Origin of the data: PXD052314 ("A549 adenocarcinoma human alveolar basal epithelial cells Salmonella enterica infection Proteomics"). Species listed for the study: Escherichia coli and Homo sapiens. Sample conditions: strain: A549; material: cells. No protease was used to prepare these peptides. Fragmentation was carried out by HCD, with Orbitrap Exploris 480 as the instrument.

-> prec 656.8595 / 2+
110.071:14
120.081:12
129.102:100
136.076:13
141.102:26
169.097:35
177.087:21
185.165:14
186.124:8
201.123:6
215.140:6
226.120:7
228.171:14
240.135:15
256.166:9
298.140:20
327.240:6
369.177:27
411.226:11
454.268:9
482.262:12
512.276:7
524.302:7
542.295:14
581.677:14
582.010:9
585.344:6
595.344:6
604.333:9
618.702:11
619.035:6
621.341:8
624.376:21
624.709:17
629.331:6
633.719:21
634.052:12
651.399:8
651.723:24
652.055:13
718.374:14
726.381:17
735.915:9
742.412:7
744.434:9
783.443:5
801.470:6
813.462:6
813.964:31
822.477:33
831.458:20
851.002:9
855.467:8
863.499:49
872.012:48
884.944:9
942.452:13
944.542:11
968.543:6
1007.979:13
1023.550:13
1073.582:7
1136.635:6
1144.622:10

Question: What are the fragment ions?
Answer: 177.087 = y_2; 604.333 = y_6; 718.374 = y_7; 831.458 = y_8; 944.542 = y_9; 1073.582 = y_10; 1144.622 = y_11; 621.341 = y_12^2; 169.097 = b_2; 240.135 = b_3; 369.177 = b_4; 482.262 = b_5; 595.344 = b_6; 1023.550 = b_10; 512.276 = b_10^2; 1136.635 = b_11; 141.102 = a_2; 454.268 = a_5; 298.140 = internal-PAE; 411.226 = internal-PAEI

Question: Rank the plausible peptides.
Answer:
1. APAEILNGKEISA	secure